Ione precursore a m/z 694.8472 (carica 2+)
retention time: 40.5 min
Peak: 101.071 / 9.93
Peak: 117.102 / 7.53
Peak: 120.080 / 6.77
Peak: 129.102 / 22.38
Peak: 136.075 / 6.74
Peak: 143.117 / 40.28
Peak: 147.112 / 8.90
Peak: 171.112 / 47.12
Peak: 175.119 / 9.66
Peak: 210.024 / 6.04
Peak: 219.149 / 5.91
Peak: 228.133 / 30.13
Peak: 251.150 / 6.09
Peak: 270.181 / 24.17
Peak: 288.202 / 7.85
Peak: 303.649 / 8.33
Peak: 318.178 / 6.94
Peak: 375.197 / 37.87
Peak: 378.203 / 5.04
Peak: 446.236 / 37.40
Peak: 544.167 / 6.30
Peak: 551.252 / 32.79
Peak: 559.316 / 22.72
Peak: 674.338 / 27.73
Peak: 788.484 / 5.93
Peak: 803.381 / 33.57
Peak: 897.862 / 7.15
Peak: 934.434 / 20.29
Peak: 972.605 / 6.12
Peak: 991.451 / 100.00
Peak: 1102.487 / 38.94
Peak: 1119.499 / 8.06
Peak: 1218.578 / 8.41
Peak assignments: 147.112 [y1] | 318.178 [y4] | 375.197 [y5] | 446.236 [y6] | 559.316 [y7] | 674.338 [y8] | 803.381 [y9] | 934.434 [y10] | 991.451 [y11] | 1119.499 [y12] | 1218.578 [y13] | 171.112 [b2] | 270.181 [b3] | 129.102 [y1-H2O] | 1102.487 [y12-NH3] | 551.252 [y12-H2O^2] | 143.117 [a2] | 228.133 [internal-VQ] | 101.071 [imm Q]
Leading candidate: GIVQGMEDIAGGGGK, probability 0.99
Calculated mass: 1387.6766 Da
Share of listed intensity explained: 85%

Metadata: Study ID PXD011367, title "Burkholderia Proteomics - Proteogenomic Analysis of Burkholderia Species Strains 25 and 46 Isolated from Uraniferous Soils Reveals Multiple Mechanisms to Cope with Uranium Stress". Sample: Burkholderia sp. H5.7(2011). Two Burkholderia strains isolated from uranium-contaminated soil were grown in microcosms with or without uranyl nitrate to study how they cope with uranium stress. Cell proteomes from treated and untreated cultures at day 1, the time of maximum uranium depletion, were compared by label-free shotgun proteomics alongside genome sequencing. The sample: strain: SRS-46; genome: SAMN08567954; material: cells; treatment: untreated (no uranium); dose: 0 µM uranium; time: 1 day; medium: 4 M medium with 0.04% yeast extract. Proteins were digested with trypsin. These spectra were measured on Q Exactive.